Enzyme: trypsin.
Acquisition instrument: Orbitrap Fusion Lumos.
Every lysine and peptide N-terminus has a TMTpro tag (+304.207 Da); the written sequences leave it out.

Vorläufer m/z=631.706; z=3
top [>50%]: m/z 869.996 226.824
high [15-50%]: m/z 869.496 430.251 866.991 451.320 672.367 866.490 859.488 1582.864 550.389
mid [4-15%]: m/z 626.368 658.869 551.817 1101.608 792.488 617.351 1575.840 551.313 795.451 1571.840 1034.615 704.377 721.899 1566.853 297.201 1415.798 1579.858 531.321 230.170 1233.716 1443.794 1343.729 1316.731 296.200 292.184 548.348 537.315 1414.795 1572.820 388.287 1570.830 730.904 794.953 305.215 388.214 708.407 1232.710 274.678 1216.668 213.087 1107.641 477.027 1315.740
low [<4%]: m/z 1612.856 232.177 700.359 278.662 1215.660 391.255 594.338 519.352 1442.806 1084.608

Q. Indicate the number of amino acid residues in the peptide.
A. The peptide is 11 residues long.

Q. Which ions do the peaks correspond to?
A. 274.678 [b2(2+)], 305.215 [whole tag], 430.251 [b5(2+)], 451.320 [y1], 531.321 [b2-17], 548.348 [b2], 550.389 [y2], 551.313 [b7(2+)], 551.817 [b7(2+) 13C], 672.367 [b9(2+)], 721.899 [b10(2+)], 792.488 [y4], 859.488 [b5], 1034.615 [y6], 1084.608 [b7-17], 1101.608 [b7], 1215.660 [b8], 1216.668 [b8 13C], 1343.729 [b9], 1414.795 [a10], 1415.798 [a10 13C], 1442.806 [b10]

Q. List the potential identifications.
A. SRVPDLENQVK
ID confidence: 99%

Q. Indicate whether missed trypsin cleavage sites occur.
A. 1: after R2.